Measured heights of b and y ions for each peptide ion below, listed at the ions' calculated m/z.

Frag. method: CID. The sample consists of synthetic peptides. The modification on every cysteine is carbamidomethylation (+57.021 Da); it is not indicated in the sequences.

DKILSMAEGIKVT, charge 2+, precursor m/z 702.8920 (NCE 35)
219.134	2	y(2)+
244.129	4	b(2)+
347.229	12	y(3)+
357.213	9	b(3)+
359.211	1	y(7)++
380.207	1	b(7)++
424.731	1	y(8)++
460.313	1	y(4)+
468.247	1	y(9)++
470.297	12	b(4)+
473.239	1	b(9)++
517.334	6	y(5)+
524.789	1	y(10)++
529.781	1	b(10)++
557.329	4	b(5)+
581.331	1	y(11)++
593.829	4	b(11)++
643.363	100	b(12)++
645.378	15	y(12)++
646.377	8	y(6)+
688.370	5	b(6)+
717.414	9	y(7)+
759.407	7	b(7)+
848.455	8	y(8)+
888.450	9	b(8)+
935.487	25	y(9)+
945.471	4	b(9)+
1048.571	25	y(10)+
1058.555	43	b(10)+
1161.655	14	y(11)+
1186.650	12	b(11)+
1285.718	1	b(12)+
1289.750	1	y(12)+

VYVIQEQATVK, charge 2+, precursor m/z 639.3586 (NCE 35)
246.181	6	y(2)+
263.139	56	b(2)+
347.229	20	y(3)+
362.207	55	b(3)+
402.217	2	y(7)++
418.266	20	y(4)+
458.759	3	y(8)++
475.292	22	b(4)+
508.293	18	y(9)++
546.325	20	y(5)+
589.824	6	y(10)++
603.350	21	b(5)+
675.367	48	y(6)+
732.393	11	b(6)+
803.426	85	y(7)+
860.451	14	b(7)+
916.510	100	y(8)+
931.488	19	b(8)+
1015.578	76	y(9)+
1032.536	7	b(9)+
1131.604	7	b(10)+
1178.642	1	y(10)+

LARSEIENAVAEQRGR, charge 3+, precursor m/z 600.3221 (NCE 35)
171.118	1	b(3)++
175.119	2	y(1)+
185.128	2	b(2)+
194.624	1	y(3)++
232.140	8	y(2)+
258.654	40	y(4)++
279.156	1	b(5)++
323.175	2	y(5)++
335.698	1	b(6)++
341.230	10	b(3)+
358.694	7	y(6)++
388.242	2	y(3)+
400.219	6	b(7)++
408.228	8	y(7)++
428.262	5	b(4)+
443.746	12	y(8)++
457.241	11	b(8)++
492.759	29	b(9)++
500.768	54	y(9)++
516.300	9	y(4)+
542.293	4	b(10)++
557.304	27	b(5)+
565.289	12	y(10)++
577.812	2	b(11)++
621.831	47	y(11)++
642.333	2	b(12)++
645.343	6	y(5)+
670.388	16	b(6)+
686.352	21	y(12)++
706.362	1	b(13)++
716.380	19	y(6)+
729.868	100	y(13)++
784.413	19	b(14)++
799.431	75	b(7)+
812.924	24	b(15)++
815.448	5	y(7)+
843.438	1	y(15)++
886.485	2	y(8)+
913.474	14	b(8)+
984.511	35	b(9)+
1000.528	1	y(9)+
1083.579	6	b(10)+
1129.571	1	y(10)+
1154.616	2	b(11)+
1242.655	1	y(11)+
1283.659	20	b(12)+
1411.718	1	b(13)+
1567.819	1	b(14)+

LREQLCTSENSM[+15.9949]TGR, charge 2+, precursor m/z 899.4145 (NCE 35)
333.188	19	y(3)+
399.235	20	b(3)+
449.190	22	y(8)++
480.223	8	y(4)+
527.294	16	b(4)+
559.269	6	b(9)++
567.255	10	y(5)+
579.729	9	y(10)++
616.290	14	b(10)++
640.378	43	b(5)+
681.298	65	y(6)+
700.301	5	y(12)++
733.324	4	b(12)++
800.408	41	b(6)+
810.341	30	y(7)+
812.359	25	b(14)++
842.872	15	y(14)++
901.456	6	b(7)+
988.488	19	b(8)+
998.421	24	y(9)+
1117.531	100	b(9)+
1158.451	24	y(10)+
1231.574	24	b(10)+
1271.536	27	y(11)+
1318.606	51	b(11)+
1465.641	25	b(12)+
1528.637	33	y(13)+
1566.689	10	b(13)+